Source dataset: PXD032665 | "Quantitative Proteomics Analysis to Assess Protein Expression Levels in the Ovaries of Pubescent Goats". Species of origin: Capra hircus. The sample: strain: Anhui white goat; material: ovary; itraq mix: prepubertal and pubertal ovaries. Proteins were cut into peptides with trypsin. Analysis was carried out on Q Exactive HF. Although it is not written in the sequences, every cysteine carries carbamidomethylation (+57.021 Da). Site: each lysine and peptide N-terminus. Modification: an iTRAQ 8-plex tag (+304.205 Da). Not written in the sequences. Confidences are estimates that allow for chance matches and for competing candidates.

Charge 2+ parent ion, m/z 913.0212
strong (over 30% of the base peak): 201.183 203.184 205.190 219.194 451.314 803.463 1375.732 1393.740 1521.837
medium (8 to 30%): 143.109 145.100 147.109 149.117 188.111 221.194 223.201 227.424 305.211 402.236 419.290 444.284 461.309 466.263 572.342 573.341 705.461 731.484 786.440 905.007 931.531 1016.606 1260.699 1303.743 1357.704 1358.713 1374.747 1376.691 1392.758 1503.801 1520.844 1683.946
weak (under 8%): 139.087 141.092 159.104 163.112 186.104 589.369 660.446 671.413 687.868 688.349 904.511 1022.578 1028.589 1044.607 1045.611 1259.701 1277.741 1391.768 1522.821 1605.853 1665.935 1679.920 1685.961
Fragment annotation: {"y1": 451.314, "y6": 1022.578, "b1": 461.309, "b2": 589.369, "b4": 803.463, "b5": 931.531, "b5(2+)": 466.263, "b6": 1044.607, "b7(2+)": 573.341, "b8": 1259.701, "b9": 1374.747, "b9(2+)": 687.868, "b2-NH3": 572.342, "b3-NH3": 671.413, "b4-NH3": 786.440, "b9-NH3": 1357.704, "a3": 660.446, "p-NH3(2+)": 904.511, "intact tag": 305.211, "b6 M+1": 1045.611, "b8 M+1": 1260.699}
Potential peptides:
- RQVDQLTNDK (prob. 99%)
Theoretical neutral mass: 1824.0315 Da | Backbone bonds with an ion: 8 of 9 | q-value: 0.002 | From protein: Vimentin (VIM, A0A8C2RW95) | Residues: 173-182 | Species: Capra hircus | Residues the ladder does not order: V3-D4